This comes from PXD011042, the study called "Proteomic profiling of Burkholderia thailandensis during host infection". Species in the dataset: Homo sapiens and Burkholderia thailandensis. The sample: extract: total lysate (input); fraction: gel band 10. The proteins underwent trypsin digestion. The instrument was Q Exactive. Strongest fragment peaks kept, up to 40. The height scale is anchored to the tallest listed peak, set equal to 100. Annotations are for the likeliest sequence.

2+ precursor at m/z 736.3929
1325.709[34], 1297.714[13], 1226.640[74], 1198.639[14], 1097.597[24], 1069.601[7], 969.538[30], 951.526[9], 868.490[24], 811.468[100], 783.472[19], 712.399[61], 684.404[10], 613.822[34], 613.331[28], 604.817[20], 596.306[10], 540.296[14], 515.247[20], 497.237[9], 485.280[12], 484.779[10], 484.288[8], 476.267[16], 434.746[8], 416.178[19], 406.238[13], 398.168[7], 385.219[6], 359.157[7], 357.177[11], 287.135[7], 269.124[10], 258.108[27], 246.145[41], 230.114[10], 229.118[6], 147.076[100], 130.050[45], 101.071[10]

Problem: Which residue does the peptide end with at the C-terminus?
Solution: Glutamine, Q.

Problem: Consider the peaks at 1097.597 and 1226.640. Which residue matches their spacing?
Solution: A gap of 129.043 fits glutamate (E), residue mass 129.043.

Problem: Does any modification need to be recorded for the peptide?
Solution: Nope.

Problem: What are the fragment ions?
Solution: y1 = 147.076, y2 = 246.145, b3 = 385.219, b4 = 484.288, b5 = 613.331, b6 = 712.399, b7 = 811.468, b7++ = 406.238, b8 = 868.490, b8++ = 434.746, b9 = 969.538, b10 = 1097.597, b11 = 1226.640, b11++ = 613.822, b12 = 1325.709, y1-NH3 = 130.050, y2-NH3 = 229.118, y3-H2O = 357.177, b5-NH3 = 596.306, b9-H2O = 951.526, b9-H2O++ = 476.267, b10-H2O++ = 540.296, b11-H2O++ = 604.817, a6 = 684.404, a7 = 783.472, a10 = 1069.601, a11 = 1198.639, a12 = 1297.714, internal TQ = 230.114, internal QE = 258.108, internal GTQ-H2O = 269.124, internal GTQ = 287.135, internal TQE = 359.157, internal GTQE = 416.178, Imm-Q = 101.071

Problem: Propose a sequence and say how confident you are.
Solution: RVEVEVVGTQEVQ 99%